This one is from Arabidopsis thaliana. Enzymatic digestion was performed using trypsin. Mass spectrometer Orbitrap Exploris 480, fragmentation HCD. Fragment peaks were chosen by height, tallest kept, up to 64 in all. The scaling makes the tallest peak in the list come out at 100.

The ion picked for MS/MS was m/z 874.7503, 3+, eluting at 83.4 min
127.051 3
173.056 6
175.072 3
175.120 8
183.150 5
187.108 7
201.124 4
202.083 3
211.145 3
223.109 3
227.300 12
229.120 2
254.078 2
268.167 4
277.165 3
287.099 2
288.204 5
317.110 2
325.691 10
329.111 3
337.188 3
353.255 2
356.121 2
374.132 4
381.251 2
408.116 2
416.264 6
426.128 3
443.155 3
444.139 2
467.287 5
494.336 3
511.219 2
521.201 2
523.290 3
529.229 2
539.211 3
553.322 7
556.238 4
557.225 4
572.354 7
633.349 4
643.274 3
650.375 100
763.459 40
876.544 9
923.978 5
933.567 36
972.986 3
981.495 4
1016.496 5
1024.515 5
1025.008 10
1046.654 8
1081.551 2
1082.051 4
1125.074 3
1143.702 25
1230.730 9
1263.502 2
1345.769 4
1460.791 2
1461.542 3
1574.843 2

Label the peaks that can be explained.
175.12: y(1)
288.20: y(2)
416.26: y(3)
553.32: y(4)
277.17: y(4) 2+
650.38: y(5)
325.69: y(5) 2+
763.46: y(6)
876.54: y(7)
933.57: y(8)
467.29: y(8) 2+
1046.65: y(9)
1143.70: y(10)
572.35: y(10) 2+
1230.73: y(11)
1345.77: y(12)
1460.79: y(13)
1574.84: y(14)
923.98: y(17) 2+
981.50: y(18) 2+
1025.01: y(19) 2+
1081.55: y(20) 2+
1125.07: y(21) 2+
173.06: b(2)
287.10: b(3)
374.13: b(4)
633.35: y(5)-NH3
972.99: y(18)-NH3 2+
1016.50: y(19)-NH3 2+
356.12: b(4)-H2O
443.16: b(5)-H2O
444.14: b(5)-NH3
556.24: b(6)-H2O
557.23: b(6)-NH3
643.27: b(7)-H2O
1461.54: b(15)-H2O
175.07: int(SS)
183.15: int(PL-CO)
201.12: int(SL)
202.08: int(NS)
211.15: int(PL)
268.17: int(PLG)
317.11: int(DNS)
381.25: int(PLGI)
494.34: int(PLGIL)
1082.05: y(20) 2+ isotope

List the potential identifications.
{"GDNSSLSN[+0.9840]TGNNDDSPLGILPHQIR": "very likely"}

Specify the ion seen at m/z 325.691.
The peak at m/z 325.691 comes from y(5) 2+, that is, the last 5 residues (PHQIR), charge 2+.

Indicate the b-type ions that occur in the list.
b2, b3 and b4.